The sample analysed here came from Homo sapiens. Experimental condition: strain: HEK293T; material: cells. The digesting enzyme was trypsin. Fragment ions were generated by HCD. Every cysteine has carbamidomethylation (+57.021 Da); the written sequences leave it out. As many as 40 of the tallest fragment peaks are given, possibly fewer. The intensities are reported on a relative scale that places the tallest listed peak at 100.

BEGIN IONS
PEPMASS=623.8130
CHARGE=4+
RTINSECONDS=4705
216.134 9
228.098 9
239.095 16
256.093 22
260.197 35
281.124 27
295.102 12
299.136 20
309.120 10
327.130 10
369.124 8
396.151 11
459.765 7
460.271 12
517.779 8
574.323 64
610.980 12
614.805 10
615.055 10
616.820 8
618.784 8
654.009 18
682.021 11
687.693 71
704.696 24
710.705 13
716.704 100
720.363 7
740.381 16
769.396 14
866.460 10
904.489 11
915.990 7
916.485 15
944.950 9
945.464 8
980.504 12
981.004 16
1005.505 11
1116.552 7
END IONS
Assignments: [(256.093, "b3-H2O"), (260.197, "y2"), (327.130, "b4-H2O"), (616.820, "y10 2+"), (654.009, "y16 3+"), (687.693, "y17 3+"), (716.704, "y18 3+"), (740.381, "y19 3+"), (769.396, "y20 3+"), (866.460, "y14 2+"), (904.489, "y7"), (915.990, "y15 2+"), (916.485, "y15 2+ 13C"), (980.504, "y16 2+"), (981.004, "y16 2+ 13C")]
Match: EGSASTEVLRTEAEQCKNLELK
Confidence: 90%
Modifications: only the fixed ones | Molecular formula: C102H174N30O40S | Explained intensity: 52% | Backbone bonds with an ion: 10 of 21 | Protein's organism: Homo sapiens | Observed mass: 2491.223 Da